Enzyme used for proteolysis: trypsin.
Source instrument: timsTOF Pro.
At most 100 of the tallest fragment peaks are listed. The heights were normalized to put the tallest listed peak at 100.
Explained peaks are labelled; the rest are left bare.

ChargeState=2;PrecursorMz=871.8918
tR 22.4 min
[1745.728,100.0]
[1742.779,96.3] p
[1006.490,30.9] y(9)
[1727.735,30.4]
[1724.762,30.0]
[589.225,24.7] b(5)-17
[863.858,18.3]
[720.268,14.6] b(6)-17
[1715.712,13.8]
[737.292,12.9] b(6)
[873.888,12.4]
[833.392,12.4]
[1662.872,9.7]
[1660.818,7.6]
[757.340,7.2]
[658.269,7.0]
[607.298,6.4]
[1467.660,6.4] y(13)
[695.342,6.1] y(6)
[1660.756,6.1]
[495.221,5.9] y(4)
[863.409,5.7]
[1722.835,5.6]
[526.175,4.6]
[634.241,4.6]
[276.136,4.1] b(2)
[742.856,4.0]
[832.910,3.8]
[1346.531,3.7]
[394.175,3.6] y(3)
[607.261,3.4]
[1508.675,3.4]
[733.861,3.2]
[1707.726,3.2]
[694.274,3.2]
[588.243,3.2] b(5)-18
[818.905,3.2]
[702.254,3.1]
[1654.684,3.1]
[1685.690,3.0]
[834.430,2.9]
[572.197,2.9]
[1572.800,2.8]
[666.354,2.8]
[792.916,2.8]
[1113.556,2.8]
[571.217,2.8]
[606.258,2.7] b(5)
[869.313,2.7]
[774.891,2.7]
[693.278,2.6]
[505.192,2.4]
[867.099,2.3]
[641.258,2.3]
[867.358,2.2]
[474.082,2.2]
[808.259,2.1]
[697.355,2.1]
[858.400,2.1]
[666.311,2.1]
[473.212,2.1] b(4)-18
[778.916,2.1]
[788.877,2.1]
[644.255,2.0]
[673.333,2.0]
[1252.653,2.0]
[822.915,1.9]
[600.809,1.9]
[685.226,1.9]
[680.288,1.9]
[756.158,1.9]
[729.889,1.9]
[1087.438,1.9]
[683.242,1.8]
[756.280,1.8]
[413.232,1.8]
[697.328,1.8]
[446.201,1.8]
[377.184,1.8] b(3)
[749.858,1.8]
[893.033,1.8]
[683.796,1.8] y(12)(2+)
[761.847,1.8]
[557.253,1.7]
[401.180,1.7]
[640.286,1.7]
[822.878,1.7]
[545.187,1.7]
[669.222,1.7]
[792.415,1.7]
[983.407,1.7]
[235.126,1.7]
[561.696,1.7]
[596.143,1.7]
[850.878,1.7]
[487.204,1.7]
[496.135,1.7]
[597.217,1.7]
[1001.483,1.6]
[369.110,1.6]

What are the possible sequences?
QFTNDMPDVSITC(cam)SK 99%

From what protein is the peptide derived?
DNA sliding clamp PCNA (PBANKA_1441400, A0A509AR08), residues 186 to 200.

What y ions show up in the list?
y3, y4, y6, y9, y12 and y13.

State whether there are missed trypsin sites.
Count: 0.